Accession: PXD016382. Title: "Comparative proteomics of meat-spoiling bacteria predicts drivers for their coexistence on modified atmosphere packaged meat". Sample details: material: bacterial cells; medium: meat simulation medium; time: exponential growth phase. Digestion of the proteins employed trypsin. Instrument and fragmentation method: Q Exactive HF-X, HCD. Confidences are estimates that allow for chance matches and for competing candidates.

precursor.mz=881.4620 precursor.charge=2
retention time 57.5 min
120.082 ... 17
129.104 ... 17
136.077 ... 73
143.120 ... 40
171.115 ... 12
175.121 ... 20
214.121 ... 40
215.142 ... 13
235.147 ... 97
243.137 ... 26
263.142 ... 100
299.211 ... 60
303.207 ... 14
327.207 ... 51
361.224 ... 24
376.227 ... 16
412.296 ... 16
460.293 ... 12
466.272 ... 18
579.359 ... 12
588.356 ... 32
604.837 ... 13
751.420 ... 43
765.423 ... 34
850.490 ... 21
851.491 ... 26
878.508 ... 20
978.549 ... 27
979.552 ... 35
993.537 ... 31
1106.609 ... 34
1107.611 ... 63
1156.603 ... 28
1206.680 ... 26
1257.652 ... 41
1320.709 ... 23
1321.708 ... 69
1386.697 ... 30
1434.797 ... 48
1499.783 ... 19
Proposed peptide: YVIETYDLGELYGVK
Probability correct: 99%
Modified residues: none
Formula: C83H124N16O26
Monoisotopic mass: 1760.8873 Da
Intensity explained: 41%
Bond coverage: 10 of 14
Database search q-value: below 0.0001
Source protein: Uncharacterized protein (KII88_09545, A0AB35G2G6)
Position in protein: 42-56
Species: Leuconostoc gelidum
Stretches of unproven order: Y1-V2, G9-E10, G13-K15
Fragment annotation:
129.10	y1-H2O
136.08	imm(Y)
235.15	a2
263.14	b2
303.21	y3
376.23	b3
466.27	y4
579.36	y5
765.42	y7
878.51	y8
993.54	y9
1156.60	y10
1257.65	y11
1386.70	y12
1499.78	y13
Probably co-isolated: GVGIIDVQQVYGAVSVR (2+, m/z 880.51): y1 175.12, b3 214.12, b4 327.21, y3 361.22, y4 460.29, y6 588.36, y7 751.42, y8 850.49, y9 978.55, y10 1106.61, y12 1320.71